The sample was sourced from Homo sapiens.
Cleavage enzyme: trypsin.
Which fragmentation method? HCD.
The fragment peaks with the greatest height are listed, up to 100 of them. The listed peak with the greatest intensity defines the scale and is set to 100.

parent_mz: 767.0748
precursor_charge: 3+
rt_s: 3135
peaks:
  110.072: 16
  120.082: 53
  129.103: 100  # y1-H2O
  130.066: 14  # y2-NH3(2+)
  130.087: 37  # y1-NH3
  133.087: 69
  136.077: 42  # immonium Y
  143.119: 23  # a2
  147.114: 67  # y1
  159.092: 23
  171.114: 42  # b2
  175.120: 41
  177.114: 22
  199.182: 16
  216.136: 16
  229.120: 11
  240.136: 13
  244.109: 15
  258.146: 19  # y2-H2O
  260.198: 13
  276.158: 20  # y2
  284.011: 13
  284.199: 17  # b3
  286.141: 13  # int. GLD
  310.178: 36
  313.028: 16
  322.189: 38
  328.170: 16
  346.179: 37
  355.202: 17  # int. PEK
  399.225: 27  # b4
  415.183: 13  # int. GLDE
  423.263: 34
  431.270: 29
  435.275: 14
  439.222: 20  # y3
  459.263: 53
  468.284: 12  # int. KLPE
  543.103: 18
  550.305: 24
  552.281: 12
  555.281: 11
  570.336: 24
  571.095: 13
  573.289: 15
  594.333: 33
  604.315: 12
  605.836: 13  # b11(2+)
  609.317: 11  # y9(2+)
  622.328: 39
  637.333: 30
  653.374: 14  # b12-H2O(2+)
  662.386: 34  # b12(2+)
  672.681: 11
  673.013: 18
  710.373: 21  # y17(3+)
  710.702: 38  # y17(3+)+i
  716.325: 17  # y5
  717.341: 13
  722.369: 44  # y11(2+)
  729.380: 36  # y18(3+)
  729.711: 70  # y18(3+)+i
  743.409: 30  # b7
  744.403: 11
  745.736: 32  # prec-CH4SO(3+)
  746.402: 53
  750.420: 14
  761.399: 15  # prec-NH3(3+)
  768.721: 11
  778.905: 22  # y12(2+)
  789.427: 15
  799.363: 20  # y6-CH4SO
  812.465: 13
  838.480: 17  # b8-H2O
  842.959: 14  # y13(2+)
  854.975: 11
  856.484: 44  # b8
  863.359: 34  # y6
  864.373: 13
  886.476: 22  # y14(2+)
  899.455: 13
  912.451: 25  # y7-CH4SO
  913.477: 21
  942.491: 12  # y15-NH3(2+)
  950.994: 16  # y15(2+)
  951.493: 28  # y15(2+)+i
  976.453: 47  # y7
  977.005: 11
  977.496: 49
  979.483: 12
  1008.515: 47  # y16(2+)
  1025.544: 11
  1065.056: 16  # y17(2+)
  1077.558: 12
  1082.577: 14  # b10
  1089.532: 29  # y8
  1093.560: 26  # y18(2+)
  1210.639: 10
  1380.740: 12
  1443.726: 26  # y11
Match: LGLDESKLPEKIIM(ox)NYYEK, probability 0.99
PTMs: oxidation on M14
Molecular formula: C104H167N23O33S
Calculated mass: 2298.1817 Da
Precursor error: +9.1 ppm
Bonds covered: 16 of 18
Taxon: Homo sapiens